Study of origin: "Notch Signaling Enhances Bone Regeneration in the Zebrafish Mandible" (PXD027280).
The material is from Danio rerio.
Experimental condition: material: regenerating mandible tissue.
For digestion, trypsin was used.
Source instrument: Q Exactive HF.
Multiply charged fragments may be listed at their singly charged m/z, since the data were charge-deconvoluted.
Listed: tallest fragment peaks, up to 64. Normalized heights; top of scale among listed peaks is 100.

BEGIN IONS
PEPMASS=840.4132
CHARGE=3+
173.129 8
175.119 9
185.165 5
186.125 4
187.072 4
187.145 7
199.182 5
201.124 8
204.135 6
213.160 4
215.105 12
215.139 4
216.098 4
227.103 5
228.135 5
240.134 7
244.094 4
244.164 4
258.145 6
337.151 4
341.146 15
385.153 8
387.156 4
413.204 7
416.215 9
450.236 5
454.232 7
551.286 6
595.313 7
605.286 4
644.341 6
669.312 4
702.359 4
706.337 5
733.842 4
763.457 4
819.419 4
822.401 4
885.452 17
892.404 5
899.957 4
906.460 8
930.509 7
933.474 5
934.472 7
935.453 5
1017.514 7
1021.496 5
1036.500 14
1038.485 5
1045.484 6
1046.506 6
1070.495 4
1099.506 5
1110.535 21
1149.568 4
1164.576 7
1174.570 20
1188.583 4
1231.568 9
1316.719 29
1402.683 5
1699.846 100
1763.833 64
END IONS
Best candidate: LSGGYENVPTVDIHMNQIQFEK
Reliability: 0.90
Modified residues: none | Elemental formula: C111H171N29O36S | Calculated monoisotopic mass: 2518.2162 Da | Explained intensity: 32% | Bonds covered: 10 of 21 | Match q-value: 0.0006 | Protein's organism: Danio rerio | Order not shown by the fragments: L1-S2, G4-Y5, E6-N7, P9-V11, H14-M15, N16-I18, Q19-K22
Peak labels: [(551.286, "y4+"), (906.460, "y7+"), (1174.570, "y9+"), (644.341, "y10++"), (1402.683, "y11+"), (1699.846, "y14+"), (899.957, "y15++"), (1021.496, "y17++"), (201.124, "b2+"), (258.145, "b3+"), (240.134, "b3-H2O+"), (173.129, "a2+"), (413.204, "internal-PTVD")]